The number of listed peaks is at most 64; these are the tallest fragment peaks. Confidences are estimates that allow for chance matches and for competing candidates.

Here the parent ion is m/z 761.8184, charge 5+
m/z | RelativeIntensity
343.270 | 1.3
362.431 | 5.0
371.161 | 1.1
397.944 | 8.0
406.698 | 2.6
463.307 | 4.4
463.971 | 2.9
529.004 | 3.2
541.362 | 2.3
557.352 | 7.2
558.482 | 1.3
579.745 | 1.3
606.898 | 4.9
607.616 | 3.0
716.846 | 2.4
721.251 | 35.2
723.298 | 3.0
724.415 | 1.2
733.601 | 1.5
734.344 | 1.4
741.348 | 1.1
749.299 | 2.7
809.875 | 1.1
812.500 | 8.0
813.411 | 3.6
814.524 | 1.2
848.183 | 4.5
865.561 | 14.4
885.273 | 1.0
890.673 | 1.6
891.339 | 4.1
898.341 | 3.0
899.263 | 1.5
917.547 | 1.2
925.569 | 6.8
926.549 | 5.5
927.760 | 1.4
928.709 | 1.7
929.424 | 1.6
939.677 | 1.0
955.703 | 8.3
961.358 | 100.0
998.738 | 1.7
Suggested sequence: [TMT6plex]-LPTISALPLEDNLM[Oxidation]EWHC[Carbamidomethyl]NLVGPEK[TMT6plex]PK[TMT6plex] [0.60]
Observed mass: 3804.056 Da
Assigned peaks:
541.36 b3
557.35 y6 2+
606.90 y7 2+
812.50 b6
925.57 b7

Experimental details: The specimen is from Paratrimastix pyriformis. Recorded for this sample: material: cells; tmt channels: differential centrifugation subcellular fractions (LOPIT). Protease: trypsin. Note that the data were acquired on Orbitrap Fusion with CID fragmentation.